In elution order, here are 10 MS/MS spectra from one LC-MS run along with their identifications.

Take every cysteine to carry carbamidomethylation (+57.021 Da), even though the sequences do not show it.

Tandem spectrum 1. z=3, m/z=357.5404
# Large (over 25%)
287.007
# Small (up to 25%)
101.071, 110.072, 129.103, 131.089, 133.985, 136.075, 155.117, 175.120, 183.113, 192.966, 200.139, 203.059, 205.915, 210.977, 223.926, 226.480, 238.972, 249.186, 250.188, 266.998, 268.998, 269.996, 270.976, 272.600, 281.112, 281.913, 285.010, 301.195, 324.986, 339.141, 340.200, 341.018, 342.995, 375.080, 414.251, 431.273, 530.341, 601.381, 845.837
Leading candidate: QNNIAVQKR 90%
Mods: none
Formula: C44H79N17O14
Calculated monoisotopic mass: 1069.5992 Da
Precursor error: +0.1 ppm
Cleavages seen: 4 of 8
Peaks accounted for: {"101.071": "a1", "175.120": "y1", "301.195": "y5++", "339.141": "b3-H2O", "414.251": "y3-NH3", "431.273": "y3", "530.341": "y4", "601.381": "y5"}

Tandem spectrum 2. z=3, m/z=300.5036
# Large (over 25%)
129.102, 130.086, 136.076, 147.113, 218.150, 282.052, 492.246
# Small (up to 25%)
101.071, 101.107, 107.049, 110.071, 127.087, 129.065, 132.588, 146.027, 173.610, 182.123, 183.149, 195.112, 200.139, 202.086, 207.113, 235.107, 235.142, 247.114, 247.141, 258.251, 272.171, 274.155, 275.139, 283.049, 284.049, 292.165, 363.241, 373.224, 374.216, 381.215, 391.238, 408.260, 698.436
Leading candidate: KYVQYAK 98%
Mods: none
Formula: C43H66N10O11
Calculated monoisotopic mass: 898.4913 Da
Precursor error: -2.5 ppm
Cleavages seen: 5 of 6
Peaks accounted for: {"101.071": "immonium Q", "101.107": "a1", "129.102": "y1-H2O", "130.086": "y1-NH3", "136.076": "immonium Y", "147.113": "y1", "200.139": "y2-H2O", "207.113": "int(YA-CO)", "218.150": "y2", "235.107": "int(YA)", "274.155": "b2-H2O", "275.139": "b2-NH3", "292.165": "b2", "363.241": "a3", "373.224": "b3-H2O", "381.215": "y3", "391.238": "b3", "492.246": "y4-NH3"}

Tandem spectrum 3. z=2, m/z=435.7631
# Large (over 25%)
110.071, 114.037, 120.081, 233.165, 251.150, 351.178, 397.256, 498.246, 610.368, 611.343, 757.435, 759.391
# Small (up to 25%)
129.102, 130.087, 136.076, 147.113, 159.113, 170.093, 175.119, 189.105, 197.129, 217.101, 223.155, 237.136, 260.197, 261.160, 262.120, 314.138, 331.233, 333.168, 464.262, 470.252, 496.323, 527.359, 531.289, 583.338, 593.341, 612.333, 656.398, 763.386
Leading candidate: IFNVHIK 99%
Mods: none
Formula: C42H67N11O9
Calculated monoisotopic mass: 869.5123 Da
Precursor error: -0.8 ppm
Cleavages seen: 6 of 6
Peaks accounted for: {"110.071": "immonium H", "120.081": "immonium F", "129.102": "y1-H2O", "130.087": "y1-NH3", "147.113": "y1", "223.155": "int(HI-CO)", "233.165": "a2", "237.136": "int(VH)", "251.150": "int(HI)", "260.197": "y2", "261.160": "b2", "262.120": "int(FN)", "351.178": "int(NVH)", "397.256": "y3", "464.262": "int(NVHI)", "496.323": "y4", "498.246": "int(FNVH)", "593.341": "y5-NH3", "610.368": "y5", "757.435": "y6"}

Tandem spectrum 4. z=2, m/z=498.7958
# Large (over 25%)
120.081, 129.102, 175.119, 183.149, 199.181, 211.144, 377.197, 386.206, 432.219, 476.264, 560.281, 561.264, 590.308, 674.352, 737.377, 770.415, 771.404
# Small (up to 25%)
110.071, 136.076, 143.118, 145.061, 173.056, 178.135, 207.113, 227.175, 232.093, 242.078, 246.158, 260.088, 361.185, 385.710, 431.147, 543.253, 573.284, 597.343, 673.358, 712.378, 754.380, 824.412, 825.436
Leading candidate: IIPLQAGER 99%
Mods: none
Formula: C44H77N13O13
Calculated monoisotopic mass: 995.5764 Da
Precursor error: +0.7 ppm
Cleavages seen: 6 of 8
Peaks accounted for: {"175.119": "y1", "199.181": "a2", "227.175": "b2", "361.185": "y3", "377.197": "y7-NH3++", "385.710": "y7++", "432.219": "y4", "543.253": "y5-NH3", "560.281": "y5", "673.358": "y6", "770.415": "y7"}
Probably co-isolated: DGSFNVMAR, 2+, precursor 498.73. Ions: b2 173.056, y2 246.158, b3 260.088, y4 476.264, y5 590.308, y6 737.377, y7 824.412

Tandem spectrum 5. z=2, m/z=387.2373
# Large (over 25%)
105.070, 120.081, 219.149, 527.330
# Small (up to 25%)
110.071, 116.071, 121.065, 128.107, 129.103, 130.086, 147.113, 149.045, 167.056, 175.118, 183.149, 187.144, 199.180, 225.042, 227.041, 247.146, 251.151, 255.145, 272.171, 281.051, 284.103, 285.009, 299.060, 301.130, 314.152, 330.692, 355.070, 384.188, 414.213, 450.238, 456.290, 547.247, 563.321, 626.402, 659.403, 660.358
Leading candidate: FVAALPR 99%
Mods: none
Formula: C37H60N10O8
Calculated monoisotopic mass: 772.4596 Da
Precursor error: +0.6 ppm
Cleavages seen: 5 of 6
Peaks accounted for: {"120.081": "immonium F", "175.118": "y1", "219.149": "a2", "247.146": "b2", "255.145": "y2-NH3", "272.171": "y2", "456.290": "y4", "527.330": "y5", "626.402": "y6"}

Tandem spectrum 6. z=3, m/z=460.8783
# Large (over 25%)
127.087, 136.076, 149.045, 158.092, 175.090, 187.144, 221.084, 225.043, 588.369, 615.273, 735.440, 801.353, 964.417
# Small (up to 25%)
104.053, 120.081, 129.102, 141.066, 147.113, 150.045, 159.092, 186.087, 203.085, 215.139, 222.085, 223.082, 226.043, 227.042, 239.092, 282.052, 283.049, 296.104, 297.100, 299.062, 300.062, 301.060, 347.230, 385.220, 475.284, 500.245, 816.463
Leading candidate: AMTIYWDDHTK 99%
Mods: none
Formula: C62H89N15O19S
Calculated monoisotopic mass: 1379.6180 Da
Precursor error: -3.6 ppm
Cleavages seen: 7 of 10
Peaks accounted for: {"104.053": "immonium M", "129.102": "y1-H2O", "136.076": "immonium Y", "147.113": "y1", "159.092": "immonium W", "175.090": "a2", "203.085": "b2", "385.220": "y3", "500.245": "y4", "615.273": "y5", "801.353": "y6", "964.417": "y7"}

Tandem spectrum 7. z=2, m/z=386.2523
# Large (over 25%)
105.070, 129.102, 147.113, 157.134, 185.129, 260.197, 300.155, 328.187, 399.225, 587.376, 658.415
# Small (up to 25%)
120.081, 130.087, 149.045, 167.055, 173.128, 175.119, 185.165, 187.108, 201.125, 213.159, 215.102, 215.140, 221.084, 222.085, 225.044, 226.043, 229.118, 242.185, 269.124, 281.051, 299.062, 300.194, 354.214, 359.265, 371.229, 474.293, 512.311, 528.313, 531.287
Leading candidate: LALDVIK 99%
Mods: none
Formula: C36H66N8O10
Calculated monoisotopic mass: 770.4902 Da
Precursor error: -0.2 ppm
Cleavages seen: 6 of 6
Peaks accounted for: {"129.102": "y1-H2O", "130.087": "y1-NH3", "147.113": "y1", "157.134": "a2", "185.129": "b2", "185.165": "int(VI-CO)", "187.108": "int(DV-CO)", "201.125": "int(LD-CO)", "213.159": "int(VI)", "215.102": "int(DV)", "229.118": "int(LD)", "242.185": "y2-H2O", "260.197": "y2", "300.155": "int(ALD)", "328.187": "int(LDV)", "359.265": "y3", "399.225": "int(ALDV)", "474.293": "y4", "512.311": "b5", "587.376": "y5", "658.415": "y6"}

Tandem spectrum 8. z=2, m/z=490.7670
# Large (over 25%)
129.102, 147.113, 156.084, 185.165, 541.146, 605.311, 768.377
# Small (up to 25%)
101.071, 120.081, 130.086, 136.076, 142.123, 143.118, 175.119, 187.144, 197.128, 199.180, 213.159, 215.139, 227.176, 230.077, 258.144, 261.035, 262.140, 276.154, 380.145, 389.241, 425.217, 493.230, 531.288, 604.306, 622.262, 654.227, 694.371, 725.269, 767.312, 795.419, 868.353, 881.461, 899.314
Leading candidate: VIYSELEK 99%
Mods: none
Formula: C45H73N9O15
Calculated monoisotopic mass: 979.5226 Da
Precursor error: -3.2 ppm
Cleavages seen: 6 of 7
Peaks accounted for: {"129.102": "y1-H2O", "130.086": "y1-NH3", "136.076": "immonium Y", "147.113": "y1", "185.165": "a2", "213.159": "b2", "258.144": "y2-H2O", "276.154": "y2", "380.145": "int(YSE)", "389.241": "y3", "493.230": "int(IYSE)", "605.311": "y5", "768.377": "y6", "881.461": "y7"}

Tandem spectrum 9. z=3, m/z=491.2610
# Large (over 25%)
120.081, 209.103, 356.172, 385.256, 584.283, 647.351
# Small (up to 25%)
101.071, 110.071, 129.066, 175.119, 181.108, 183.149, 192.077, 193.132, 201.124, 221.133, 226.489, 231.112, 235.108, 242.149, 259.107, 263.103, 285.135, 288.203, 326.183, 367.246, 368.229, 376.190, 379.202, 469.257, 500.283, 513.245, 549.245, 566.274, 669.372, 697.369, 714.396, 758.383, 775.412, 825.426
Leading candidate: AHFIDLQFDPLR 99%
Mods: none
Formula: C69H102N18O18
Calculated monoisotopic mass: 1470.7619 Da
Precursor error: -0.5 ppm
Cleavages seen: 10 of 11
Peaks accounted for: {"101.071": "immonium Q", "110.071": "immonium H", "120.081": "immonium F", "175.119": "y1", "181.108": "a2", "193.132": "y3++", "209.103": "b2", "235.108": "int(FD-CO)", "242.149": "int(LQ)", "263.103": "int(FD)", "285.135": "int(HF)", "288.203": "y2", "356.172": "b3", "367.246": "y3-H2O", "368.229": "y3-NH3", "379.202": "y6-H2O++", "385.256": "y3", "469.257": "b4", "500.283": "y4", "513.245": "int(HFID)", "566.274": "b5-H2O", "584.283": "b5", "647.351": "y5", "669.372": "a6", "697.369": "b6", "758.383": "y6-NH3", "775.412": "y6", "825.426": "b7"}

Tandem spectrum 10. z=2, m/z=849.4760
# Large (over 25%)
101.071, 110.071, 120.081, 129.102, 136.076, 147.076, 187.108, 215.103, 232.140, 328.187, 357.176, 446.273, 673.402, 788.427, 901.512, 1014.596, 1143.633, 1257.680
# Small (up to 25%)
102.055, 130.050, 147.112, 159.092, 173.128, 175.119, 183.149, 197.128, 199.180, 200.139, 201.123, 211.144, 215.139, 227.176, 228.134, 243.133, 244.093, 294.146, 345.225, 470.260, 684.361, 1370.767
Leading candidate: DVLINELLDQVTLGR 99%
Mods: none
Formula: C74H128N20O25
Calculated monoisotopic mass: 1696.9359 Da
Precursor error: +0.9 ppm
Cleavages seen: 12 of 14
Peaks accounted for: {"101.071": "immonium Q", "102.055": "immonium E", "173.128": "int(VT-CO)", "175.119": "y1", "187.108": "a2", "197.128": "int(TL-H2O)", "199.180": "int(LI-CO)", "200.139": "int(IN-CO)", "201.123": "int(VT)", "215.103": "b2", "215.139": "int(TL)", "227.176": "int(LI)", "228.134": "int(IN)", "232.140": "y2", "243.133": "int(EL)", "244.093": "int(NE)", "328.187": "b3", "345.225": "y3", "357.176": "int(INE)", "446.273": "y4", "470.260": "int(LINE)", "673.402": "y6", "684.361": "b6", "788.427": "y7", "901.512": "y8", "1014.596": "y9", "1143.633": "y10", "1257.680": "y11", "1370.767": "y12"}

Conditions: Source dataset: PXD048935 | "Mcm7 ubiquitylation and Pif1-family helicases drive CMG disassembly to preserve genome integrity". The sample analysed here came from Saccharomyces cerevisiae. The enzyme used for digestion was trypsin. Spectrometer: Orbitrap Exploris 480.